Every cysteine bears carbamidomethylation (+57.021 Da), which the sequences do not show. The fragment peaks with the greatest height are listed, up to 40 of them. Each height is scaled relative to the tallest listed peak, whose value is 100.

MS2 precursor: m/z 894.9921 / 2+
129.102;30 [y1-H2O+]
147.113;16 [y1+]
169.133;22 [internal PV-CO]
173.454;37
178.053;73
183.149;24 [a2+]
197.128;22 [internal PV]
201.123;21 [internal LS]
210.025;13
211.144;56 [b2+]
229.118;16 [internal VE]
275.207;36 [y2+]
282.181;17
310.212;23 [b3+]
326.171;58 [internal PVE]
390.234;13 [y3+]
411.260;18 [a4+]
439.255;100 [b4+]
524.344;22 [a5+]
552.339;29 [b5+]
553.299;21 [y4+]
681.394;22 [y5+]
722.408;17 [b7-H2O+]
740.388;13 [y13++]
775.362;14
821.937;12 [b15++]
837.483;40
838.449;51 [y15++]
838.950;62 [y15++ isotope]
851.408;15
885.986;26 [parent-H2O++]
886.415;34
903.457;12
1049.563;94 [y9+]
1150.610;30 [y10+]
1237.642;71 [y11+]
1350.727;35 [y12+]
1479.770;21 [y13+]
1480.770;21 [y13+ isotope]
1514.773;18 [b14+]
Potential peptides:
1. LPVELSTPDGVKYDKK 0.99
Modified residues: none | Formula: C81H133N19O26 | Theoretical neutral mass: 1787.9669 Da | Precursor error: +1.5 ppm | Explained intensity: 80% | Backbone bonds with an ion: 12 of 15 | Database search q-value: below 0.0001 | Protein: RND efflux system, membrane fusion protein CmeA (SMUL_1359, A0AA86AKT9) | Residues: 250-265 | Residues the ladder does not order: P8-V11

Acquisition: Species listed for the study: Sulfurospirillum multivorans and Sulfurospirillum cavolei NBRC 109482. Proteins were subjected to digestion with trypsin. The peptide ions were fragmented by HCD; the mass spectrometer was Orbitrap Fusion.